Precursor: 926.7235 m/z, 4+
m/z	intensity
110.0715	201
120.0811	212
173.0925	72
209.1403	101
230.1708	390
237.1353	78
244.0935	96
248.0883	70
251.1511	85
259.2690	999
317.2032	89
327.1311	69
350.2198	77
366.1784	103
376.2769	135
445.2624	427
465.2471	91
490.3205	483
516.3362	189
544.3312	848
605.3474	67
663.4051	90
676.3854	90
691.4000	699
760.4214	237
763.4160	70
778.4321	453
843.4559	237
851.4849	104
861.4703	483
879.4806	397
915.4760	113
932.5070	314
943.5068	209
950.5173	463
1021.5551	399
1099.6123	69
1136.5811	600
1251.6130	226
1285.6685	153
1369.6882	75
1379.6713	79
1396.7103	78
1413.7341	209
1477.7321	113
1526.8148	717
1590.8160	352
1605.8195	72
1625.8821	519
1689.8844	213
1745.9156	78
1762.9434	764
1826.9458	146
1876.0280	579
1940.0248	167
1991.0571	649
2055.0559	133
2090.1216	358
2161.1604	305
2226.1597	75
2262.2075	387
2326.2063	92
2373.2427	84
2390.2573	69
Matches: {"[TMT6plex]-SQVFSTAADNQTAVDIHVLQGERPM[Oxidation]SADNK[TMT6plex]": "99%"}
Theoretical neutral mass: 3702.8677 Da
Mass error: -0.8 ppm
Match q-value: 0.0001
Taxon: Bacillus subtilis
Stretches of unproven order: N10-Q11, T12-V14, Q20-M25
Interpreted peaks: 376.28 = y1; 490.32 = y2; 605.35 = y3; 676.39 = y4; 763.42 = y5; 1477.73 = y11; 1590.82 = y12; 1689.88 = y13; 1826.95 = y14; 1940.02 = y15; 2055.06 = y16; 2326.21 = y19; 317.20 = b1; 445.26 = b2; 544.33 = b3; 691.40 = b4; 778.43 = b5; 879.48 = b6; 950.52 = b7; 1021.56 = b8; 1136.58 = b9; 943.51 = y7-CH4SO; 1099.61 = y8-CH4SO; 1285.67 = y10-CH4SO; 1413.73 = y11-CH4SO; 1526.81 = y12-CH4SO; 1625.88 = y13-CH4SO; 1762.94 = y14-CH4SO; 1876.03 = y15-CH4SO; 1991.06 = y16-CH4SO; 2090.12 = y17-CH4SO; 2161.16 = y18-CH4SO; 2262.21 = y19-CH4SO; 2390.26 = y20-CH4SO; 760.42 = b5-H2O; 861.47 = b6-H2O; 932.51 = b7-H2O; 516.34 = a3; 663.41 = a4; 851.48 = a6; 173.09 = TA internal; 209.14 = HV-CO internal; 237.14 = HV internal; 251.15 = IH internal; 350.22 = IHV internal; 366.18 = DIH internal; 465.25 = VDIH internal; 110.07 = imm H; 120.08 = imm F; 230.17 = whole tag

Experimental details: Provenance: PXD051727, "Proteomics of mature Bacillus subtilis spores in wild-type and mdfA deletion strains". In terms of species, the sample is from Bacillus subtilis PY79. Conditions of this sample: strain: PY79; material: mature spores; extract: high pH reversed-phase peptide fraction; fraction: 3. Proteolysis: trypsin. Instrument used: Orbitrap Fusion.